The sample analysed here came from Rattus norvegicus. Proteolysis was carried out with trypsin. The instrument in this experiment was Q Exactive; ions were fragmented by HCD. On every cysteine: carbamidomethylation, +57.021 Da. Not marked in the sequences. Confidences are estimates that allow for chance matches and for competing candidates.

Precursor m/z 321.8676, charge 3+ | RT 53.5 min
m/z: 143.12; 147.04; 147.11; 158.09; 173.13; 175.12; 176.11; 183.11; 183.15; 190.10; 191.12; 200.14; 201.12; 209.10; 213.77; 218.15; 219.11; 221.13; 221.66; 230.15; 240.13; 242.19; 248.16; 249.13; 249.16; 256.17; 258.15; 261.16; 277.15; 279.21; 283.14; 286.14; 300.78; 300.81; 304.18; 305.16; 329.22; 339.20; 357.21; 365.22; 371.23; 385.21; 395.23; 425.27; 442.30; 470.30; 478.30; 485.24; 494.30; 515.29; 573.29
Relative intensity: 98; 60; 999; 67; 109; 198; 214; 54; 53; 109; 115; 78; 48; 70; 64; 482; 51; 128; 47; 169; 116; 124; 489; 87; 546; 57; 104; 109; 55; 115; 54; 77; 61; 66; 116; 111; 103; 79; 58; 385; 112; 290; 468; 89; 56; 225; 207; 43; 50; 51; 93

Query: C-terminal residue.
That is lysine (K).

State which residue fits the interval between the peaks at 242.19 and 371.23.
Gap 129.04: glutamate (E), residue mass 129.04.

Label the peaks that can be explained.
  147.11 y1
  248.16 y2
  395.23 y3
  494.30 y4
  242.19 b2
  371.23 b3
  470.30 b4
  230.15 y2-H2O
  442.30 a4
  339.20 KEV-H2O internal
  357.21 KEV internal

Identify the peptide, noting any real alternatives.
LKEVVFTK - high

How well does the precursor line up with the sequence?
Computed m/z 321.8673, giving +0.9 ppm error.

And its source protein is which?
Alpha-aminoadipic semialdehyde synthase, mitochondrial (Aass, A2VCW9), residues 779 to 786; the same sequence is also encoded elsewhere (other genes: 1).

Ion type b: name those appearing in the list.
b2, b3 and b4.

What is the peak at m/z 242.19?
That's b2 at m/z 242.19, in other words the first 2 residues (LK), charge 1+.